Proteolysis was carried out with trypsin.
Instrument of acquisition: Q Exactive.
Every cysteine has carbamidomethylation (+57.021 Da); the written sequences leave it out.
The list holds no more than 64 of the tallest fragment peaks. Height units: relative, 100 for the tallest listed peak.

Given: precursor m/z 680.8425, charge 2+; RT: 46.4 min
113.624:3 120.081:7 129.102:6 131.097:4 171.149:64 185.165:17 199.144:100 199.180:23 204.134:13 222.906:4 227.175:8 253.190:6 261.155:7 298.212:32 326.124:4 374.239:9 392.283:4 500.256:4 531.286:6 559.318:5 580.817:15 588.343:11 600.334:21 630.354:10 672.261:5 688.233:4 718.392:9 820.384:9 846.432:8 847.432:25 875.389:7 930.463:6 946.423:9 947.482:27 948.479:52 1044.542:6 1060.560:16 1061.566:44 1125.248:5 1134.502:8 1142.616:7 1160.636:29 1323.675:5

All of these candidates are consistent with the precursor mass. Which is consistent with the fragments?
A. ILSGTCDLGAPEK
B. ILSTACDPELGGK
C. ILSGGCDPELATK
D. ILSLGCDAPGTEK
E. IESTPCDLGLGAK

Answer: B
Per candidate, the matched b and y ions number 2 for A, 8 for B, 2 for C, 3 for D and 1 for E.

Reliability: 0.99
Interpreted peaks:
129.102: y1-H2O
199.180: a2
204.134: y2
227.175: b2
261.155: y3
374.239: y4
600.334: y6
875.389: y8
946.423: y9
1134.502: y11